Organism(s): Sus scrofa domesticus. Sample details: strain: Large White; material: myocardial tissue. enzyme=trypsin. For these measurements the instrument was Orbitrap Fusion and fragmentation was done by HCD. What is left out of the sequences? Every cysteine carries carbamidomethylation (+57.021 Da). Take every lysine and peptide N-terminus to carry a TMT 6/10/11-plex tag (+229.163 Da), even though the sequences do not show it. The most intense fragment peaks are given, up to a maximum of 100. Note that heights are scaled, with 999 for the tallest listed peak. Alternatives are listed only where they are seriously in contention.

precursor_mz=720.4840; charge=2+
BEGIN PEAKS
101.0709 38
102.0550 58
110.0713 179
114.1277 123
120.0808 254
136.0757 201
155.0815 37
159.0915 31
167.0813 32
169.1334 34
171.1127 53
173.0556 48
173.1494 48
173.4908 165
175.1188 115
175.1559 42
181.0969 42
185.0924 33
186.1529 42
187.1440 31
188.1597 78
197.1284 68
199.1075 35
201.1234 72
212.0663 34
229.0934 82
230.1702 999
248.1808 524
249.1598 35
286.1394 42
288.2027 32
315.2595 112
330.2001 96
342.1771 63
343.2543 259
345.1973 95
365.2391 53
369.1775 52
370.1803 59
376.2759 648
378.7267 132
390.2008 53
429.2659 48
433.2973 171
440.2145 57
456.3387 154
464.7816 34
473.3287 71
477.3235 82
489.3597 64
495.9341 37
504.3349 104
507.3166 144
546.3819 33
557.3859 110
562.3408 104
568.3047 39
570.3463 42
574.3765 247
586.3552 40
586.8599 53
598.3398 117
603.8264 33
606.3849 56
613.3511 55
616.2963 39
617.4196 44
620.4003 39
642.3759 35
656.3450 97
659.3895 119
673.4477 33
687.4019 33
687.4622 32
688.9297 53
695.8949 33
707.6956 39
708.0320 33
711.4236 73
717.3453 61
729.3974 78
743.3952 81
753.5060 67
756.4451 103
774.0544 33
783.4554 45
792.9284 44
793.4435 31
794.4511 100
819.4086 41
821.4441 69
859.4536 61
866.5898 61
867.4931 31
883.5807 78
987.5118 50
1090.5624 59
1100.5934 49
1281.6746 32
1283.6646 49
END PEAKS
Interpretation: LLTPVIPTK
Chance of being right: 99%
Chemical formula: C63[13C]8H124N12[15N]2O16
Cleavages seen: 7 of 8
Neutral mass: 1438.953 Da
What each peak is: 376.2759 is y1; 477.3235 is y2; 574.3765 is y3; 687.4622 is y4; 883.5807 is y6; 343.2543 is b1; 456.3387 is b2; 557.3859 is b3; 753.5060 is b5; 866.5898 is b6; 315.2595 is a1; 230.1702 is cleaved tag